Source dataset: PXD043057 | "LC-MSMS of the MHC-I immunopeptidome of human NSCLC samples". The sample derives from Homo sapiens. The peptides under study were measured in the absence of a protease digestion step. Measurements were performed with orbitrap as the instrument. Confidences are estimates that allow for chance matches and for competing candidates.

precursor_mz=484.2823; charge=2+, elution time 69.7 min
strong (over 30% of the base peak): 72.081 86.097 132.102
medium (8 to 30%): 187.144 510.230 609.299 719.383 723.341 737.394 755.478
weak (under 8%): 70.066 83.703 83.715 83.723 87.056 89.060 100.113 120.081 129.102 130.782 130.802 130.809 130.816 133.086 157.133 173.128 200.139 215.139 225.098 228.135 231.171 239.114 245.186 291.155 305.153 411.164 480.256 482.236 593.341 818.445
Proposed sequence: THLQLGSVL (firm)
Modified residues: none; Elemental formula: C43H74N12O13; Monoisotopic mass: 966.5498 Da; Mass error: +0.2 ppm; Share of listed intensity explained: 55%; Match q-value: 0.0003; Protein's organism: Homo sapiens; Stretches of unproven order: T1-H2, L3-Q4, G6-S7
Ion assignments: Imm-V at 72.081 | Imm-L/I at 86.097 | y1 at 132.102 | y2 at 231.171 | b2 at 239.114 | b4 at 480.256 | b5 at 593.341 | b7-H2O at 719.383 | b7 at 737.394 | b8-H2O at 818.445
Probably mixed in: SHADVVNLL [z=2] - b2 at 225.098 | y2 at 245.186 | b4 at 411.164 | b5 at 510.230 | b6 at 609.299 | b7 at 723.341